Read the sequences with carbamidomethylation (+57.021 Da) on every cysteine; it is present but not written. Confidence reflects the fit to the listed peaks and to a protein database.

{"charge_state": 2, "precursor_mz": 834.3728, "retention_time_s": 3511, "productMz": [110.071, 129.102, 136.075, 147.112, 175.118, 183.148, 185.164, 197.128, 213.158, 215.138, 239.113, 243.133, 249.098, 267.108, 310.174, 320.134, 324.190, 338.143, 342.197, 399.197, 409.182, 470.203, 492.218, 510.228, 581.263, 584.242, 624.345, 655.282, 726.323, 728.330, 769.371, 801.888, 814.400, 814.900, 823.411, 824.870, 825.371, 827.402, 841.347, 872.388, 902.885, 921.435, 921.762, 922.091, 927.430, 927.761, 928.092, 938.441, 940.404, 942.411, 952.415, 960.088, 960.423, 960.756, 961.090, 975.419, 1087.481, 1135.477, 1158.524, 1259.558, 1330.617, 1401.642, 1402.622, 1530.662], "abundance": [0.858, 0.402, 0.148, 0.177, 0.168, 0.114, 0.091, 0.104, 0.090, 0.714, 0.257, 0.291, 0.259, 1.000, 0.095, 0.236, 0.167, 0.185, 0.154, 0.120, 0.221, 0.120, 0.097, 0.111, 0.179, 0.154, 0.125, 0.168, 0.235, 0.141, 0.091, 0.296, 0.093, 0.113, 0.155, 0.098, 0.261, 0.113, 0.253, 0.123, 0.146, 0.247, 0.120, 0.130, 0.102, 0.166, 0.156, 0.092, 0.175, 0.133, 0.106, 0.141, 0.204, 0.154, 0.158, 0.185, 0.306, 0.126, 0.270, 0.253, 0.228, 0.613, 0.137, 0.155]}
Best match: HEAATAFVDAANCYK (0.90)
Chemical formula: C72H106N20O24S | Calculated monoisotopic mass: 1666.7410 Da | Precursor error: -5.9 ppm | Intensity explained: 58% | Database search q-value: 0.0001 | Measured neutral mass: 1666.731 Da | Order not fixed by the main ion series: none
Interpreted peaks:
- y1 +K, 147.112
- y2 +Y, 310.174
- y3 +C, 470.203
- y4 +N, 584.242
- y5 +A, 655.282
- y6 +A, 726.323
- y7 +D, 841.347
- y8 +V, 940.404
- y9 +F, 1087.481
- y10 +A, 1158.524
- y11 +T, 1259.558
- y12 +A, 1330.617
- y13 +A, 1401.642
- y14 +E, 1530.662
- b2 +HE, 267.108
- b3 +A, 338.143
- b4 +A, 409.182
- b5 +T, 510.228
- b6 +A, 581.263
- b7 +F, 728.330
- b8 +V, 827.402
- y1-H2O, 129.102
- b2-H2O, 249.098
- b3-H2O, 320.134
- b5-H2O, 492.218
- a2, 239.113
- prec-H2O 2+, 825.371
- immonium H, 110.071
- immonium Y, 136.075

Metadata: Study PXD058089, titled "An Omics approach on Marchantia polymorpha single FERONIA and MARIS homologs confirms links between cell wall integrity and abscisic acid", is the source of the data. Sample origin: Marchantia polymorpha. Sample conditions: run type: fraction series; material: thallus with rhizoids; pooled conditions: Tak-1, Tak-2, Mpfer-1, Mpmri-1; extract: strong cation exchange fractionation; fraction: SCX fraction 7. The digesting enzyme was trypsin. Measured on Q Exactive Plus (HCD).